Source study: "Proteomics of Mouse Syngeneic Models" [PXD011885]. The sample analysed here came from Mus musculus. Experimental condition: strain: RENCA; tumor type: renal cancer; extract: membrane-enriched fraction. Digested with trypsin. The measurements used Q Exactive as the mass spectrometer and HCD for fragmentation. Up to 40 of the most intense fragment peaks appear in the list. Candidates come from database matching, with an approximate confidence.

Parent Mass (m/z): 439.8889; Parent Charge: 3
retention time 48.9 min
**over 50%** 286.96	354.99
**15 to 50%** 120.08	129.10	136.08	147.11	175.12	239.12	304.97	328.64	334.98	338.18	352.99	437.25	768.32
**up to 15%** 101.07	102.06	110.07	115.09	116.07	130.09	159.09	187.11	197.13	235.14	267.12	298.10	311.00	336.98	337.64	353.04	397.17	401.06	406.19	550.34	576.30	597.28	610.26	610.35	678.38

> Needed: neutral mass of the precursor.
(m/z − 1.00728) × 3 = 1316.645 Da.

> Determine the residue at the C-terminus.
Arginine, written R.

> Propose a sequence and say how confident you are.
* THVEEGDIVYR - near certain

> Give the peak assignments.
mz,ion
102.06,E immonium
110.07,H immonium
136.08,Y immonium
175.12,y(1)
239.12,b(2)
338.18,b(3)
437.25,y(3)
550.34,y(4)
768.32,b(7)